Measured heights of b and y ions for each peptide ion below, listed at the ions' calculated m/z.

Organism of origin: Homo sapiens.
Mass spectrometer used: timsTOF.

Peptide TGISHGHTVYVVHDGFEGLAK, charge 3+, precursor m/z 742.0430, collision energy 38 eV
{359.19, 15} [b4] {388.26, 45} [y4]
{396.19, 32} [b8 2+] {445.73, 63} [b9 2+]
{487.24, 66} [y9 2+] {517.30, 52} [y5]
{527.26, 79} [b10 2+] {536.77, 55} [y10 2+]
{553.27, 12} [b6] {576.79, 48} [b11 2+]
{664.37, 37} [y6] {690.33, 38} [b7]
{721.39, 54} [y7] {752.37, 33} [b14 2+]
{791.38, 30} [b8] {836.41, 35} [y8]
{836.43, 76} [y15 2+] {854.42, 25} [b16 2+]
{864.94, 41} [y16 2+] {890.45, 54} [b9]
{918.94, 65} [b17 2+] {933.47, 35} [y17 2+]
{947.45, 55} [b18 2+] {973.47, 100} [y9]
{976.98, 32} [y18 2+] {1033.53, 30} [y19 2+]
{1039.51, 35} [b20 2+] {1053.51, 31} [b10]
{1072.54, 46} [y10] {1152.58, 54} [b11]
{1251.65, 49} [b12] {1334.67, 13} [y12]

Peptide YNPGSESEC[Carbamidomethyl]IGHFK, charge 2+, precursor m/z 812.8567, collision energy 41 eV
{278.11, 44} [b2] {432.19, 69} [b4]
{488.26, 47} [y4] {601.35, 33} [y5]
{648.26, 45} [b6] {735.29, 21} [b7]
{761.38, 22} [y6] {890.42, 21} [y7]
{977.45, 37} [y8] {1137.45, 100} [b10]
{1193.53, 21} [y10] {1250.55, 14} [y11]
{1347.60, 13} [y12]

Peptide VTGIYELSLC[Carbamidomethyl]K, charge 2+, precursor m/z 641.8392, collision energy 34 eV
{258.14, 100} [b3] {507.26, 63} [y4]
{620.34, 23} [y5] {749.39, 40} [y6]
{912.45, 46} [y7] {1025.53, 40} [y8]
{1082.56, 40} [y9] {1183.60, 37} [y10]

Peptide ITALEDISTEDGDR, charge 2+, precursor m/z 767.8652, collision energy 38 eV
{215.14, 60} [b2] {286.18, 72} [b3]
{347.17, 48} [y3] {528.30, 50} [b5]
{591.24, 22} [y5] {643.33, 58} [b6]
{692.28, 63} [y6] {756.41, 14} [b7]
{779.32, 100} [y7] {892.40, 50} [y8]
{1007.43, 56} [y9] {1073.54, 24} [b10]
{1136.47, 31} [y10] {1249.55, 35} [y11]
{1421.64, 21} [y13]

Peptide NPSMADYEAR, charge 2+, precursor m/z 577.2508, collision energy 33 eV
{246.16, 82} [y2] {299.14, 36} [b3]
{375.20, 42} [y3] {501.21, 79} [b5]
{538.26, 43} [y4] {653.29, 71} [y5]
{724.33, 100} [y6] {855.37, 68} [y7]
{942.40, 55} [y8]

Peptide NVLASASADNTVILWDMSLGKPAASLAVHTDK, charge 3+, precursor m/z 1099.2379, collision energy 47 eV
{214.12, 94} [b2] {327.20, 59} [b3]
{363.19, 77} [y3] {398.24, 47} [b4]
{485.27, 29} [b5] {555.30, 100} [y11 2+]
{556.31, 35} [b6] {599.31, 64} [y5]
{643.34, 77} [b7] {714.38, 67} [b8]
{783.44, 52} [y7] {870.47, 45} [y8]
{1109.59, 62} [y11] {1213.62, 76} [b24 2+]
{1234.15, 78} [y23 2+] {1327.19, 74} [y25 2+]
{1406.22, 54} [y27 2+] {1541.80, 57} [y30 2+]

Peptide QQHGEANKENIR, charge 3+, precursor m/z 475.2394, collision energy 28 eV
{288.20, 62} [y2] {402.25, 58} [y3]
{422.74, 95} [y7 2+] {511.74, 49} [b9 2+]
{515.77, 9} [y9 2+] {531.29, 100} [y4]
{580.25, 78} [b5] {584.30, 41} [y10 2+]
{651.28, 23} [b6] {659.38, 41} [y5]
{773.43, 38} [y6] {844.46, 53} [y7]
{1030.53, 53} [y9]

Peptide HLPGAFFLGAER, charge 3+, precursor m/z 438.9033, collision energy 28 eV
{251.15, 17} [b2] {304.16, 53} [y2]
{375.20, 43} [y3] {432.22, 100} [y4]
{442.24, 14} [b8 2+] {476.26, 45} [b5]
{545.30, 48} [y5] {623.33, 21} [b6]
{692.37, 23} [y6] {770.40, 18} [b7]
{839.44, 34} [y7]

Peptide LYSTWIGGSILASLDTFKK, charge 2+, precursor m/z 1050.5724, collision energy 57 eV
{275.21, 74} [y2] {364.19, 23} [b3]
{422.28, 100} [y3] {465.23, 43} [b4]
{523.32, 82} [y4] {638.35, 83} [y5]
{651.31, 33} [b5] {751.43, 56} [y6]
{764.40, 75} [b6] {838.47, 74} [y7]
{878.44, 53} [b8] {909.50, 65} [y8]
{965.47, 51} [b9] {1022.59, 82} [y9]
{1135.67, 81} [y10] {1222.70, 38} [y11]
{1279.73, 62} [y12] {1336.75, 83} [y13]
{1349.71, 43} [b13] {1449.83, 10} [y14]
{1635.91, 26} [y15]

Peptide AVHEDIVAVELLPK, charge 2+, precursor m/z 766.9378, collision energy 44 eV
{244.17, 49} [y2] {308.17, 30} [b3]
{357.25, 27} [y3] {437.21, 60} [b4]
{552.24, 19} [b5] {599.38, 21} [y5]
{665.33, 19} [b6] {698.44, 24} [y6]
{764.39, 44} [b7] {769.48, 23} [y7]
{835.43, 71} [b8] {868.55, 41} [y8]
{934.50, 100} [b9] {1063.54, 14} [b10]
{1096.66, 10} [y10] {1176.63, 24} [b11]
{1225.70, 41} [y11] {1289.71, 12} [b12]

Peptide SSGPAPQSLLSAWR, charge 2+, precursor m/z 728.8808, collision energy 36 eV
{361.20, 62} [y2] {400.18, 93} [b5]
{432.24, 78} [y3] {519.27, 100} [y4]
{632.35, 72} [y5] {712.33, 53} [b8]
{745.44, 44} [y6] {825.41, 43} [b9]
{832.47, 22} [y7] {938.49, 55} [b10]
{960.53, 24} [y8] {1057.58, 92} [y9]

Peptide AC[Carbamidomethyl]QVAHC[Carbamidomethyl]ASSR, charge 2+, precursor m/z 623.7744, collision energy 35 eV
{360.13, 35} [b3] {420.22, 65} [y4]
{530.24, 19} [b5] {580.25, 12} [y5]
{667.30, 22} [b6] {717.31, 37} [y6]
{788.35, 100} [y7] {887.42, 12} [y8]
{985.40, 29} [b9]